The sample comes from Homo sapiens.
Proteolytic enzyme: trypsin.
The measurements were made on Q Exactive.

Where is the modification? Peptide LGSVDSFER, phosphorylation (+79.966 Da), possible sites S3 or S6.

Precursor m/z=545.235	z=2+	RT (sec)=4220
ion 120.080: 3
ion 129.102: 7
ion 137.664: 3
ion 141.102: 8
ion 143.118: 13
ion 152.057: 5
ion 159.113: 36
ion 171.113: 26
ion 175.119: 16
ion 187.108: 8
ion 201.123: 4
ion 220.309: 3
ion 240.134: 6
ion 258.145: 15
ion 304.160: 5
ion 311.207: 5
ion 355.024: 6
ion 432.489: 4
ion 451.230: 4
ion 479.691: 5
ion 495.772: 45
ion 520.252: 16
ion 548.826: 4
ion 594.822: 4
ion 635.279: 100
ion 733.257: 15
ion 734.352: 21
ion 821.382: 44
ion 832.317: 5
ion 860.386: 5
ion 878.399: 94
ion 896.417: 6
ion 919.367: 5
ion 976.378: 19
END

S6 fits b3 at 258.145, y5 at 733.257 and y6 at 832.317; the alternative, S3, fails to. Answer: S6 (LGSVDS[Phospho]FER).

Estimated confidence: high
Interpreted peaks: immonium F 120.080 | a2 143.118 | internal-SV-28 159.113 | b2 171.113 | y1 175.119 | internal-SV 187.108 | b3-18 240.134 | b3 258.145 | y2 304.160 | y3 451.230 | y8-18^2 479.691 | y4-98 520.252 | y5-98 635.279 | y5 733.257 | y6-98 734.352 | y7-98 821.382 | y6 832.317 | y8-98 878.399 | y8 976.378